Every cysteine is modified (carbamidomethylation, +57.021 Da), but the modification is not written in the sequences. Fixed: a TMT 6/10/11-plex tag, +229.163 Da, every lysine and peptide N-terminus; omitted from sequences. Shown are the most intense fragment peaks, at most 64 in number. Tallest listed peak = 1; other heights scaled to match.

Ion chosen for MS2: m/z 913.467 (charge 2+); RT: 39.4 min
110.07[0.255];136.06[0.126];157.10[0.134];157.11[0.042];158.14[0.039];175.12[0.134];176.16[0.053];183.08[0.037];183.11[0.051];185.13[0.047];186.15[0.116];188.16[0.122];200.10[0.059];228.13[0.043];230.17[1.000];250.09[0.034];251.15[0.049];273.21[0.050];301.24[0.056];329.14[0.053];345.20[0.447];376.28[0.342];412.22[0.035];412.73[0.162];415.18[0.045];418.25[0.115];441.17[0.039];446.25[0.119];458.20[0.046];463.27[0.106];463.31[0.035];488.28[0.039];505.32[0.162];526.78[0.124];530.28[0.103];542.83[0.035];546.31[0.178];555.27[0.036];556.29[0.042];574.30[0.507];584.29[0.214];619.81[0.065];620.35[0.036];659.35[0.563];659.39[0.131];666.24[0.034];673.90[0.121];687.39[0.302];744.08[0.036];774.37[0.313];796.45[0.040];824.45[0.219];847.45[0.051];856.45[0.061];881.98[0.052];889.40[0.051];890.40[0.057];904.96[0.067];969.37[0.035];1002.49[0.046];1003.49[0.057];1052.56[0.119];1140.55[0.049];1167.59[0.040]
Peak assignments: 659.35 y6 | 774.37 y7 | 889.40 y8 | 1002.49 y9 | 345.20 b1 | 446.25 b2 | 574.30 b3 | 687.39 b4 | 824.45 b5 | 1052.56 b7 | 526.78 b7(2+) | 1167.59 b8 | 584.29 b8(2+) | 619.81 b9(2+) | 458.20 y4-NH3 | 556.29 b3-H2O | 418.25 a2 | 546.31 a3 | 659.39 a4 | 796.45 a5 | 904.96 p-NH3(2+) | 185.13 int AL | 251.15 int LH | 415.18 int LDDA | 110.07 imm. H | 230.17 whole tag | 890.40 y8 isotope | 1003.49 y9 isotope
Leading candidate: DTQLHLDDALRGQD
Conf.: 99%
Molecular formula: C73[13C]4H125N22[15N]O28
Calculated monoisotopic mass: 1824.9169 Da
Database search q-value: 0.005
Organism: Mus musculus
Precursor neutral mass: 1824.919 Da
Specificity: one end was not made by the enzyme
Order not fixed by the main ion series: L10-D14

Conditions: organism=Mus musculus. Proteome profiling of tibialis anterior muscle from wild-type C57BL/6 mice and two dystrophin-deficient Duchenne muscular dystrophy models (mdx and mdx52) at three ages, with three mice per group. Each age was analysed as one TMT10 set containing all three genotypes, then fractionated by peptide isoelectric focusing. Recorded for this sample: strain: C57BL/6 background; material: tibialis anterior muscle; health: mixed: healthy and Duchenne muscular dystrophy models; time: 80 weeks of age; multiplexed genotypes: wild type, mdx, mdx52 (3 mice each); fraction: IEF fraction 19. The peptides result from digestion with trypsin. Acquired on Q Exactive with HCD.